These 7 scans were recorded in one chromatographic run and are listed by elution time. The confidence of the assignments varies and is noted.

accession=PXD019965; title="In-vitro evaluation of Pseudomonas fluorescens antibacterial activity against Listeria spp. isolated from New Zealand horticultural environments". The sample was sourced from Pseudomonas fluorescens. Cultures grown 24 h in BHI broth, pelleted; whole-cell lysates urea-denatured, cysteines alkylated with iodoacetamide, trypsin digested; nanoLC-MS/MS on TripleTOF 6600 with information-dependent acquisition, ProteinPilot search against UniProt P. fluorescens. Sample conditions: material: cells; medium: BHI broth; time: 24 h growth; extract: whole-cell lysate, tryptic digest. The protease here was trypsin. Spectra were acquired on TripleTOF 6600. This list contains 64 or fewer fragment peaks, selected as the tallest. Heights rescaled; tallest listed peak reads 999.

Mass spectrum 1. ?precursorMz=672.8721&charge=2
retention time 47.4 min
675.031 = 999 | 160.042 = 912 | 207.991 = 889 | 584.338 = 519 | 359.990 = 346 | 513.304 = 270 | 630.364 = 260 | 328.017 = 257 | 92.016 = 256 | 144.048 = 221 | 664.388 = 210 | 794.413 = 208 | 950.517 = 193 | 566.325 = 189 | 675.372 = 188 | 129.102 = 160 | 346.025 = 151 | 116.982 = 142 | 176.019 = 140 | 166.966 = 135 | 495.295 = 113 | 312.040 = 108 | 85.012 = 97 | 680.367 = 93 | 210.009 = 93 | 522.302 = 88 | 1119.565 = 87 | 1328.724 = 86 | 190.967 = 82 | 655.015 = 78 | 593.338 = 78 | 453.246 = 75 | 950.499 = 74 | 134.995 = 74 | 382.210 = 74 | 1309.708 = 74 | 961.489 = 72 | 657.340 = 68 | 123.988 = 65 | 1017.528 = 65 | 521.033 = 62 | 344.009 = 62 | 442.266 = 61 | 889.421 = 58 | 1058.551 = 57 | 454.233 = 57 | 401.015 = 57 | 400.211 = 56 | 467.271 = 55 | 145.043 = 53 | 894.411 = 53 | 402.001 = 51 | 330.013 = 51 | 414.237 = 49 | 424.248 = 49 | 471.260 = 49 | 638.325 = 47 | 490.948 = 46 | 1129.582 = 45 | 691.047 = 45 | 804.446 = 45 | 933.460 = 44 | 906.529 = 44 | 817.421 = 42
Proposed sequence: no reliable match

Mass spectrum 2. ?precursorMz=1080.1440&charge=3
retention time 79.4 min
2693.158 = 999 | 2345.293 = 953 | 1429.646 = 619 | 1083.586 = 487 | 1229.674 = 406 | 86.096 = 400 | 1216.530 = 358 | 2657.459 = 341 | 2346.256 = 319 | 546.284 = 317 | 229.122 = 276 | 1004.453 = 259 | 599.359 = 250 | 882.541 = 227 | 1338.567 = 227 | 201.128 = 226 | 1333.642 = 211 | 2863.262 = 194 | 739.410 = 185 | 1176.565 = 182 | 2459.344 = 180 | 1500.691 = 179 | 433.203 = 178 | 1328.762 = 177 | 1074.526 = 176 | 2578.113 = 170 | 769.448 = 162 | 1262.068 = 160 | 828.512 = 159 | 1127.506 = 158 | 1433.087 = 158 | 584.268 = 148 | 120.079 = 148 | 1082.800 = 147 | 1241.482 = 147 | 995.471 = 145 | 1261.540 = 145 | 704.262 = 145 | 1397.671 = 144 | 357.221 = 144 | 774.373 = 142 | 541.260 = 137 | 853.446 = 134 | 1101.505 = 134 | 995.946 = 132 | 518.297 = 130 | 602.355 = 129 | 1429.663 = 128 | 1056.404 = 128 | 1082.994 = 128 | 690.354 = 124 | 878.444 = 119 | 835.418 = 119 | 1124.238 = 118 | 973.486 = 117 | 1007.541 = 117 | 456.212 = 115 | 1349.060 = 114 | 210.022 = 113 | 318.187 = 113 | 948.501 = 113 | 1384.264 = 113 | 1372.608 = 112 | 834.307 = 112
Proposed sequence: not identified

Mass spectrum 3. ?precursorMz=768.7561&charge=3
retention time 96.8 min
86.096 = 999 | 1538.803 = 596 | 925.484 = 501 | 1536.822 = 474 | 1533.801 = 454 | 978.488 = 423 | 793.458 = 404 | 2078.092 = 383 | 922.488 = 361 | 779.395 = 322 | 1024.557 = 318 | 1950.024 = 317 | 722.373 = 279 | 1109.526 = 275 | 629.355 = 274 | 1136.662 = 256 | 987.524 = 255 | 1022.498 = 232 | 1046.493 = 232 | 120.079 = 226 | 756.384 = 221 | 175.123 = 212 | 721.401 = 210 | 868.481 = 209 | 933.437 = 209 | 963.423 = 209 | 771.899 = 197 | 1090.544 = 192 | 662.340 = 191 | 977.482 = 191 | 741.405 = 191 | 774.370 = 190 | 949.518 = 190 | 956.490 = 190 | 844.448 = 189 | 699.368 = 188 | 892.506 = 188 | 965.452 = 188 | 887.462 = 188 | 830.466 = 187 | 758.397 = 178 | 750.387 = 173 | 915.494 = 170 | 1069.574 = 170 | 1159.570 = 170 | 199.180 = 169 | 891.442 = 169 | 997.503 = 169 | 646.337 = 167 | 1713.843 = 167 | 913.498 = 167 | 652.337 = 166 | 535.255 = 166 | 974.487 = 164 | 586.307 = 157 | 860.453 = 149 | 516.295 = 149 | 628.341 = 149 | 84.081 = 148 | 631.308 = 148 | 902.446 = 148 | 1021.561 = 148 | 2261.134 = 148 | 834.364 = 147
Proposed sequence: no confident match

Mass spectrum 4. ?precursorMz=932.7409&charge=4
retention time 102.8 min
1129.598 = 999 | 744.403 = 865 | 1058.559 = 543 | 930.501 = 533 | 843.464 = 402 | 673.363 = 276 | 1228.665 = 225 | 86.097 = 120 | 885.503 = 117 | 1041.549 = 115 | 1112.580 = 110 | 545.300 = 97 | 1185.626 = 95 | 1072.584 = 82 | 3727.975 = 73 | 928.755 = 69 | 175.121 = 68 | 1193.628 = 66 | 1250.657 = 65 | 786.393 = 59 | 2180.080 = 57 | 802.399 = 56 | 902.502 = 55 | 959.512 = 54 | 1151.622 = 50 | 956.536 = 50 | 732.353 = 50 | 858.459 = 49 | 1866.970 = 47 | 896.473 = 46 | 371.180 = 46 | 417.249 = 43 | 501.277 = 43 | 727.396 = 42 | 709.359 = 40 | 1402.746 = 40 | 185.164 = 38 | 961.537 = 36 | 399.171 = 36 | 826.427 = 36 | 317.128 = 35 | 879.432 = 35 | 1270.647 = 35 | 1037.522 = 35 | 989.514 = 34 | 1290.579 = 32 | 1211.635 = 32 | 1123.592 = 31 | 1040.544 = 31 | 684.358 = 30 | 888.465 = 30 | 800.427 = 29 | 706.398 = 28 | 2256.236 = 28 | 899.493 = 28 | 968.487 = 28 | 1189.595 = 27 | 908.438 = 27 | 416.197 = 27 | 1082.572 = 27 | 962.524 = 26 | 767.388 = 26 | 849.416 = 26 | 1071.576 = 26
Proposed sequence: QMGVPVHINIEEIRKPELDGMLVAQSVAQQLER
ID confidence: high, 90%
Also possible: n/a
Theoretical neutral mass: 3726.9549 Da | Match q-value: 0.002 | Source protein: Small ribosomal subunit protein uS3 (rpsC, Q3K5Z4) | Protein's organism: Pseudomonas fluorescens
Peak labels:
| m/z | ion |
|---|---|
| 1129.598 | y(10) |
| 744.403 | y(6) |
| 1058.559 | y(9) |
| 930.501 | y(8) |
| 843.464 | y(7) |
| 673.363 | y(5) |
| 1228.665 | y(11) |
| 86.097 | L/I immonium |
| 1112.580 | y(10)-NH3 |
| 545.300 | y(4) |
| 1072.584 | y(28)^3 |
| 3727.975 | precursor |
| 175.121 | y(1) |
| 1250.657 | b(22)^2 |
| 732.353 | b(7)-NH3 |
| 417.249 | y(3) |
| 399.171 | b(4)-NH3 |
| 317.128 | b(3) |
| 1211.635 | y(11)-NH3 |
| 1040.544 | y(9)-H2O |
| 800.427 | b(14)-NH3^2 |
| 416.197 | b(4) |
| 1071.576 | b(10)-H2O |

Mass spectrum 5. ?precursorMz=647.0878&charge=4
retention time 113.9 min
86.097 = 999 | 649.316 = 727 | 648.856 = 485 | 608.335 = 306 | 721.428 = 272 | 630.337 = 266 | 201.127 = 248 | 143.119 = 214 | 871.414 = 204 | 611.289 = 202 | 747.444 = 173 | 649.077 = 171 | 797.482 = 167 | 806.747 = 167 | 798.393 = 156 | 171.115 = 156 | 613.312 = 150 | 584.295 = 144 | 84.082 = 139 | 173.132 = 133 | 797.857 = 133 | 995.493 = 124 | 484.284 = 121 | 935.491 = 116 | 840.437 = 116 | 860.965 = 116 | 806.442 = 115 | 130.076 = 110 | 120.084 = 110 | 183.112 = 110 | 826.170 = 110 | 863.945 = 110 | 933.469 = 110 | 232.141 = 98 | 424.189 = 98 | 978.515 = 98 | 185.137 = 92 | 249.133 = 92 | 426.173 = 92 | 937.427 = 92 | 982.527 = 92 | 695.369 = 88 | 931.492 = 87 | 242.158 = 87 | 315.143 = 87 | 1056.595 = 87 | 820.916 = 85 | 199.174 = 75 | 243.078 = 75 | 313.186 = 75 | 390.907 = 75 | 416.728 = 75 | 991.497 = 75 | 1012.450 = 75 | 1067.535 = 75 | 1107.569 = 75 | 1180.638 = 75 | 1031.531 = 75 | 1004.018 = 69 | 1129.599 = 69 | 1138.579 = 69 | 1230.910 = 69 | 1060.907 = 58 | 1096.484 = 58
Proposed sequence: no peptide assigned

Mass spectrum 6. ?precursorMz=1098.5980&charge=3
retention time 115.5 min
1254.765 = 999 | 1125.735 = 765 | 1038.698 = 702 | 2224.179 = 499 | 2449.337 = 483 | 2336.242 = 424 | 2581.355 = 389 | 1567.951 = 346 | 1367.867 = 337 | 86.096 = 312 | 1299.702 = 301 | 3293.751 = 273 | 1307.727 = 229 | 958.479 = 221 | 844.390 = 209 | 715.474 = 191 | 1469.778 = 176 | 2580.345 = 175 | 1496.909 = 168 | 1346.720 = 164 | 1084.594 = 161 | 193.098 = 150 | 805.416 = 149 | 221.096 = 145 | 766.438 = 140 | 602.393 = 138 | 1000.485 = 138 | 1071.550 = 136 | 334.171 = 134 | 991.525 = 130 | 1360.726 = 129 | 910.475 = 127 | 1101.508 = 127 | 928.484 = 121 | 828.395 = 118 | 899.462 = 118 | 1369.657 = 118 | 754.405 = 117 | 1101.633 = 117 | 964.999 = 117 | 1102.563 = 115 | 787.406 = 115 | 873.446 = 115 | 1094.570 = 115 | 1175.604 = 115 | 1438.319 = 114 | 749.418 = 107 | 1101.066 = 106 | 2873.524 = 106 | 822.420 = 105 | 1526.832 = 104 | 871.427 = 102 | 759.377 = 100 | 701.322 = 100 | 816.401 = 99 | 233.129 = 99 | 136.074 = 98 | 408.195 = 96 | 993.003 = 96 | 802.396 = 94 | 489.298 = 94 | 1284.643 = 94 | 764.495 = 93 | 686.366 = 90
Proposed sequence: unassigned

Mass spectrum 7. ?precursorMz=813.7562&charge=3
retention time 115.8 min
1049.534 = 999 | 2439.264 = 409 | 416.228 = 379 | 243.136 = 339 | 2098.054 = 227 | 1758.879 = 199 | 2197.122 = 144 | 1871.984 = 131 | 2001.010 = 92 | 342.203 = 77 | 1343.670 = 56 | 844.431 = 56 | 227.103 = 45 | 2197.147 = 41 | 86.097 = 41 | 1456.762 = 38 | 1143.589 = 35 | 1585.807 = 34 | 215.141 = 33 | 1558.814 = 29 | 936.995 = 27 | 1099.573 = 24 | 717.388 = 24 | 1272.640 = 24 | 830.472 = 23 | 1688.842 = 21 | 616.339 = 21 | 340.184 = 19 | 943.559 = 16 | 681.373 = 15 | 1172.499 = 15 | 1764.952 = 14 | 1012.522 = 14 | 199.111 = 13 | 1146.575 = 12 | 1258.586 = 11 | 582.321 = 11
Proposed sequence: IEVPEIAEGLIEVMAASRDPGSR
ID confidence: moderate, 65%
Also possible: IEVPEIAEGLIEVM(ox)AAARDPGSR [very low, 25%]
Different peptides fit this precursor.
Peak labels, assuming the first:
| m/z | ion |
|---|---|
| 1049.534 | y(20)^2 |
| 2439.264 | precursor |
| 416.228 | y(4) |
| 243.136 | b(2) |
| 2098.054 | y(20) |
| 1758.879 | y(17) |
| 2197.122 | y(21) |
| 1871.984 | y(18) |
| 2001.010 | y(19) |
| 342.203 | b(3) |
| 844.431 | y(16)^2 |
| 227.103 | int PE |
| 86.097 | L/I immonium |
| 215.141 | a(2) |
| 1558.814 | y(15) |
| 681.373 | b(6) |
| 1012.522 | b(19)^2 |
| 1146.575 | y(11) |
| 1258.586 | y(12)-NH3 |